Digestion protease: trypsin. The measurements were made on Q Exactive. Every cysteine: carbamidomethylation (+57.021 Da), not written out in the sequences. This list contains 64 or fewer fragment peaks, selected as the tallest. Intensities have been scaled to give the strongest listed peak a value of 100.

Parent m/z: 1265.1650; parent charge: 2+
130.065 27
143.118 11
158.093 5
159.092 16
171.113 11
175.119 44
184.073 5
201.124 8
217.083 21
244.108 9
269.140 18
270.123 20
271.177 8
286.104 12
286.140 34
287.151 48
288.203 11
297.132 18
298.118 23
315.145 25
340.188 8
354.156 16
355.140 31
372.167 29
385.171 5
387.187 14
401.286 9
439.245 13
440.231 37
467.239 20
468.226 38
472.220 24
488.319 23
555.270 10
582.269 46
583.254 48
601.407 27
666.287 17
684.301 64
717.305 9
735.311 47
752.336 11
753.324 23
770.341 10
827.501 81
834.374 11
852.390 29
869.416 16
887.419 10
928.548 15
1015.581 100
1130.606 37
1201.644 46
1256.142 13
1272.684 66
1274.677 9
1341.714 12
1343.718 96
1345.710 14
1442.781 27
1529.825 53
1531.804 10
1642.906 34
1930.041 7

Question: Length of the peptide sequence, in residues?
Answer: Length: 24 residues.

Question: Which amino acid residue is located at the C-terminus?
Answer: Arginine, written R.

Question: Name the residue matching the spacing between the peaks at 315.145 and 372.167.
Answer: The separation is 57.022, consistent with glycine (G) at residue mass 57.021.

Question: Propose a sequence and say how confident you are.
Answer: QWGLDTSVLSVAAADSTPELSILR
Confidence in the match: 99%

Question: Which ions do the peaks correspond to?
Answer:
GL-28 internal 143.118
y1-17 158.093
immonium W 159.092
GL internal 171.113
y1 175.119
LS internal 201.124
DT internal 217.083
WG internal 244.108
y2-17 271.177
GLD internal 286.140
a2 287.151
y2 288.203
b2-18 297.132
b2-17 298.118
b2 315.145
PEL internal 340.188
b3-18 354.156
b3-17 355.140
b3 372.167
GLDT internal 387.187
y3 401.286
b4-18 467.239
b4-17 468.226
WGLD internal 472.220
y4 488.319
b5-18 582.269
b5-17 583.254
y5 601.407
b6-17 684.301
b7-18 770.341
y7 827.501
b8-18 869.416
b8 887.419
y8 928.548
y9 1015.581
y10 1130.606
y11 1201.644
y12 1272.684
y13 1343.718
y14 1442.781
y15 1529.825
y16 1642.906
y19 1930.041

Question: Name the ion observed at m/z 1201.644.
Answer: The peak at m/z 1201.644 belongs to y11, i.e. the last 11 residues (ADSTPELSILR), charge 1+.

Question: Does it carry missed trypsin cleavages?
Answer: No missed cleavages.